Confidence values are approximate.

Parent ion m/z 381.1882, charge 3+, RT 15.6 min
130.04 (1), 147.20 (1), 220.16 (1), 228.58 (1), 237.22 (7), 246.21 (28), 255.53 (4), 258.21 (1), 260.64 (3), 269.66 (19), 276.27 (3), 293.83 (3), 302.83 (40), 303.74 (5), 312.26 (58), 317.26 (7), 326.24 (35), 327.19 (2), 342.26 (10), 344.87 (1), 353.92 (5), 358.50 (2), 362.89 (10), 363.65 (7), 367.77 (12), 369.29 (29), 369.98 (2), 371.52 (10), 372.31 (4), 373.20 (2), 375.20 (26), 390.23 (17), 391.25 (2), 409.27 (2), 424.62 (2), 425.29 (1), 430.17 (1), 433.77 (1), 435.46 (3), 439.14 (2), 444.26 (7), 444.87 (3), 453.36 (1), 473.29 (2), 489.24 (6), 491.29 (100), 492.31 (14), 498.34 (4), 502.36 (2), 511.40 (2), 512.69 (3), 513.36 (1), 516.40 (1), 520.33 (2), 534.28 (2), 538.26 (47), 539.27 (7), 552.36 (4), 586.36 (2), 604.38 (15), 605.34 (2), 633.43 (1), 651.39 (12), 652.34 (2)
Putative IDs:
1. VHN[Deamidated]GEITNEK (0.95)
Mods: deamidation on N3 | Formula: C47H76N14O19 | Intensity explained: 62% | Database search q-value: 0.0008 | Protein match: Glucose-6-phosphate isomerase (pgi, A0A1M5WR47) | Species: Butyrivibrio fibrisolvens | Measured neutral mass: 1140.543 Da
Identified fragments:
237.22 b(2)
246.21 y(4)^2
269.66 b(5)^2
276.27 y(2)
302.83 y(5)^2
326.24 b(6)^2
375.20 precursor-H2O^3
390.23 y(3)
409.27 b(4)
491.29 y(4)
492.31 y(4)+i
498.34 b(9)^2
538.26 b(5)
539.27 b(5)+i
586.36 y(5)-H2O
604.38 y(5)
605.34 y(5)+i
651.39 b(6)
652.34 b(6)+i

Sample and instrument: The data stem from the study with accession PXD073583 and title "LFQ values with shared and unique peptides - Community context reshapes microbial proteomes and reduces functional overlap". Conditions of this sample: medium: YCFA medium. Proteins were subjected to digestion with trypsin. Peptide fragmentation: CID. Fragment masses are of low resolution, good to about 0.5 m/z.